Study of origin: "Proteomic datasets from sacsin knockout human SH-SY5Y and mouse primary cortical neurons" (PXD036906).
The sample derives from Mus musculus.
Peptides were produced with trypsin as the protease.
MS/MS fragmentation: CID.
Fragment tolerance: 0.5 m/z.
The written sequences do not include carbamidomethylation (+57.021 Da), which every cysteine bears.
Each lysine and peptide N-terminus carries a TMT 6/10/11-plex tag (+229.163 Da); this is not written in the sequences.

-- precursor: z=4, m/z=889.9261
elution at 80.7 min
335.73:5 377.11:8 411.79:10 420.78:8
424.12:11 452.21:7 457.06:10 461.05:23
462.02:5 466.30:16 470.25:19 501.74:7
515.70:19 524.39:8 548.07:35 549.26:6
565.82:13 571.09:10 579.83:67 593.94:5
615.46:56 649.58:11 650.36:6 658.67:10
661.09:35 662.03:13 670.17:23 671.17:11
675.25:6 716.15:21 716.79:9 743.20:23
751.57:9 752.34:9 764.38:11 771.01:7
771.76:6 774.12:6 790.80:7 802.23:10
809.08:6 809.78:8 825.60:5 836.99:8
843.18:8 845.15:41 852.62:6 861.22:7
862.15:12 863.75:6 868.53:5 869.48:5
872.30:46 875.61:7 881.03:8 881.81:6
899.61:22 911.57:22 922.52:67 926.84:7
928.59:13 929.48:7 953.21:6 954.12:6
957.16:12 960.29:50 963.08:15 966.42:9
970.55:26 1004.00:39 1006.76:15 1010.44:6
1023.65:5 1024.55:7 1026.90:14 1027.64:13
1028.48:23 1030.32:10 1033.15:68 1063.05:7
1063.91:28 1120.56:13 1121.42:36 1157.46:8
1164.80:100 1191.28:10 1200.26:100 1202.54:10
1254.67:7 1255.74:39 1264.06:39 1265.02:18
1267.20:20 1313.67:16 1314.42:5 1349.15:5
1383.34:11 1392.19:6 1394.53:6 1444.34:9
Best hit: GHFVTCVQASDADSSDLDRLEYSILSGNDR, probability 0.99
Modifications: only the fixed ones | Molecular formula: C146[13C]4H235N42[15N]O55S | Calculated mass: 3555.6739 Da | Share of listed intensity explained: 55% | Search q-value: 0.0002 | Neutral mass: 3555.675 Da | Residues whose order the peaks leave open: G1-H2, T5-C6, A12-D13, S15-L17, D18-R19, G27-R30
Annotation: 335.73 b4 2+ | 424.12 b2 | 461.05 y4 | 462.02 y4 isotope | 466.30 b6 2+ | 515.70 b7 2+ | 548.07 y5 | 549.26 y5 isotope | 571.09 b3 | 579.83 b8 2+ | 615.46 b9 2+ | 658.67 b10 2+ | 661.09 y6 | 662.03 y6 isotope | 670.17 b4 | 671.17 b4 isotope | 716.15 b11 2+ | 764.38 b19 3+ | 774.12 y7 | 802.23 b20 3+ | 845.15 b21 3+ | 861.22 y8 | 899.61 b22 3+ | 926.84 y16 2+ | 928.59 b23 3+ | 963.08 y26 3+ | 970.55 y17 2+ | 1004.00 b25 3+ | 1010.44 b17 2+ | 1030.32 b7 | 1063.91 y19 2+ | 1121.42 y20 2+ | 1164.80 y21 2+ | 1200.26 y22 2+ | 1202.54 b20 2+ | 1264.06 y23 2+ | 1267.20 b21 2+ | 1313.67 y24 2+ | 1392.19 b23 2+ | 1444.34 y26 2+